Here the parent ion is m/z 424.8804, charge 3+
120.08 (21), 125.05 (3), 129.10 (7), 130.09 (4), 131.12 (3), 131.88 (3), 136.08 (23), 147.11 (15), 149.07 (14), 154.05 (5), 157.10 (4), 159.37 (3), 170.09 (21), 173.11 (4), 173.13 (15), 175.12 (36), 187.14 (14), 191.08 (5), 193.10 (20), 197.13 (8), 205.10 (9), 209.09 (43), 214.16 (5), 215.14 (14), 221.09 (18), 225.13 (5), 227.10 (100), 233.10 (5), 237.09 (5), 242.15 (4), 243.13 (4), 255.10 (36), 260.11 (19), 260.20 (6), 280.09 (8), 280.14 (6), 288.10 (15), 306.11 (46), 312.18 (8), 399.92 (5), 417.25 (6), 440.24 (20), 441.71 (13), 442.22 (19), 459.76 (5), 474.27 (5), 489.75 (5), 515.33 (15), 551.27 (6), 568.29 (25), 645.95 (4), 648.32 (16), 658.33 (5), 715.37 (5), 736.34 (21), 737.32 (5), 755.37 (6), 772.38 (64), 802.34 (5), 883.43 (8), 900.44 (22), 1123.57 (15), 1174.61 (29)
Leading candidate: MQIQGFQQHR
P(correct): 99%
Modifications: none
Formula: C54H85N19O15S
Monoisotopic mass: 1271.6193 Da
Explained intensity: 28%
Bonds covered: 8 of 9
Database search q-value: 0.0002
Protein's organism: Trichoplusia ni
What each peak is: {"Imm-F": 120.08, "y1": 175.12, "b2": 260.11, "y2": 312.18, "y3": 440.24, "y7-NH3^2": 442.22, "y4-NH3": 551.27, "y4": 568.29, "y5": 715.37, "y6-NH3": 755.37, "y6": 772.38, "y7-NH3": 883.43, "y7": 900.44}

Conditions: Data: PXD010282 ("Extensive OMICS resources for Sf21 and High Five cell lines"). The study covers Spodoptera frugiperda and Trichoplusia ni. Experimental condition: strain: High Five; material: cells; extract: tryptic peptides, high pH reversed-phase prefractionated; method: MaxQuant Andromeda peak list, HCD FTMS. Cleaved with trypsin. Note that fragments of known charge are reported as if singly charged.